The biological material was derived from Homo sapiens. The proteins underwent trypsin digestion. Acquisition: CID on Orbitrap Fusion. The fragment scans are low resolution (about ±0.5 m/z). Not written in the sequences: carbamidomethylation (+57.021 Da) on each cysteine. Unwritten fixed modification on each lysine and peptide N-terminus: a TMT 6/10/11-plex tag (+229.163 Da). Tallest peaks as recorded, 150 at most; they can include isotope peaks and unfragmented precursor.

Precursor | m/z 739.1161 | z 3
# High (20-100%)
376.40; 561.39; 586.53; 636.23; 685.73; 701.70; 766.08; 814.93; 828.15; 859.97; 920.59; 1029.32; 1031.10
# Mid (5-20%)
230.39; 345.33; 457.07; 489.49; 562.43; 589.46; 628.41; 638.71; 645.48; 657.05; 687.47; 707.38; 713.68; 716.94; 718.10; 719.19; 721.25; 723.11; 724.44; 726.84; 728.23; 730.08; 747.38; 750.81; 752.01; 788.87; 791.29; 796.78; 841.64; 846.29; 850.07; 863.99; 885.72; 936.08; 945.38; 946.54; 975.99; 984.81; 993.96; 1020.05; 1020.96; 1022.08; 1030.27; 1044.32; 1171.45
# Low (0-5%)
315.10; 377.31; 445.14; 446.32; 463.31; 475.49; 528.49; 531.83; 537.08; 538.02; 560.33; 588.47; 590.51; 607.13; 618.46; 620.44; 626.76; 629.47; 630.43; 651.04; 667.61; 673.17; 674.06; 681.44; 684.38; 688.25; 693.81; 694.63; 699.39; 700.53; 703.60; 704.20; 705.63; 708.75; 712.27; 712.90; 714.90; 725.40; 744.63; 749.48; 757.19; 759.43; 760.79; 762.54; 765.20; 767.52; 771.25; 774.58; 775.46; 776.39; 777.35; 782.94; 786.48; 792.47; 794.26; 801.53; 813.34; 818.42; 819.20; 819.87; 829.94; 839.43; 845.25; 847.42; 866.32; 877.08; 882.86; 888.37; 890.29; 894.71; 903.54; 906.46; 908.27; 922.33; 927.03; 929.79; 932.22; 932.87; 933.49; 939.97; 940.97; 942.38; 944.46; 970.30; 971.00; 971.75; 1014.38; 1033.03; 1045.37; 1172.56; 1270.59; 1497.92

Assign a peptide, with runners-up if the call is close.
DTDWVVVKEPVIK
Match confidence: 0.99

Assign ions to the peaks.
345.33 -> b1; 376.40 -> y1; 377.31 -> y1 13C; 446.32 -> b2; 489.49 -> y2; 561.39 -> b3; 562.43 -> b3 13C; 586.53 -> y6^2+; 588.47 -> y3; 636.23 -> y7^2+; 685.73 -> y4 or y8^2+; 701.70 -> b8^2+; 747.38 -> b4; 766.08 -> b9^2+; 814.93 -> b10^2+; 828.15 -> y10^2+; 846.29 -> b5; 847.42 -> b5 13C; 863.99 -> b11^2+; 920.59 -> b12^2+; 936.08 -> y12^2+; 945.38 -> b6; 946.54 -> b6 13C

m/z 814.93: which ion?
The peak at m/z 814.93 is the ion b10^2+, which here means the first 10 residues (DTDWVVVKEP), charge 2+.

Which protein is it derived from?
Phosphatidylinositol 4-kinase type 2-alpha (PI4K2A, Q9BTU6), residues 329 to 341.

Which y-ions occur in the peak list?
y1, y2, y3, y6, y7, y10 and y12.

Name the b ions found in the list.
b1, b2, b3, b4, b5, b6, b8, b9, b10, b11 and b12.